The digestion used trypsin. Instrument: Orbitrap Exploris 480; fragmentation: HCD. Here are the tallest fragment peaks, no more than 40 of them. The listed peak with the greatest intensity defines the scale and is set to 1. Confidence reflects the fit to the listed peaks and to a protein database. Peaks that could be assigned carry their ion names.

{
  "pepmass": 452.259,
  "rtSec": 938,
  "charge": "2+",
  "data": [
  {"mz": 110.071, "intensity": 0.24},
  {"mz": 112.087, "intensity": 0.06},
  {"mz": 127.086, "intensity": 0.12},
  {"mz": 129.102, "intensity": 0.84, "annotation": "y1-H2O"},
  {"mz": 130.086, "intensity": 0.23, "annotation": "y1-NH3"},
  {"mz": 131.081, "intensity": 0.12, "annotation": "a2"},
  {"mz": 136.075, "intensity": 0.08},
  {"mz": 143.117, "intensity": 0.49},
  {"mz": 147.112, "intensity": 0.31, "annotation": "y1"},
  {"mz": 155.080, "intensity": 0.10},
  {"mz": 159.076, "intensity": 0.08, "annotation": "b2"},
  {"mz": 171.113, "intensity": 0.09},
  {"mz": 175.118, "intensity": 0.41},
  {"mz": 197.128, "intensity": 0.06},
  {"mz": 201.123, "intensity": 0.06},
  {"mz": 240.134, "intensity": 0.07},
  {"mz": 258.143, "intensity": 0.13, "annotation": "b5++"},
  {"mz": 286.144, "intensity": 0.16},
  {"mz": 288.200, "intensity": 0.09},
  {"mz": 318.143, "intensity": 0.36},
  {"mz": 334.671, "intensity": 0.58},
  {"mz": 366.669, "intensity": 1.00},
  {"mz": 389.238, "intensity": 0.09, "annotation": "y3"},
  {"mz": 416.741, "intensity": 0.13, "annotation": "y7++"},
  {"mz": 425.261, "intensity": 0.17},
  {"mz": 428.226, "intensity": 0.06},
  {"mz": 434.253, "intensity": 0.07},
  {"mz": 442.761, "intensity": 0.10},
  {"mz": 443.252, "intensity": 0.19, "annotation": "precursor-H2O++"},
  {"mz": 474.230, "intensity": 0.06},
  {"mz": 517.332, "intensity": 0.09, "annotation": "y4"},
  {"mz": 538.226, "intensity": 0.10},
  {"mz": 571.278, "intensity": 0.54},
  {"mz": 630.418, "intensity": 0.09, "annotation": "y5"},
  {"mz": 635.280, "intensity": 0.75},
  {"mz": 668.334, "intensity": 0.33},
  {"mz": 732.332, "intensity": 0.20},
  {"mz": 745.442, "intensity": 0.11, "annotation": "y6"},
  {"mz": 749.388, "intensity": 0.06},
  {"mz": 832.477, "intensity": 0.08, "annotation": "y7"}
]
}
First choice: ASDLKIEK
Est. probability: 0.50
Competing matches: ASDIKLEK (confidence 0.50)
Leucine and isoleucine cannot be told apart here.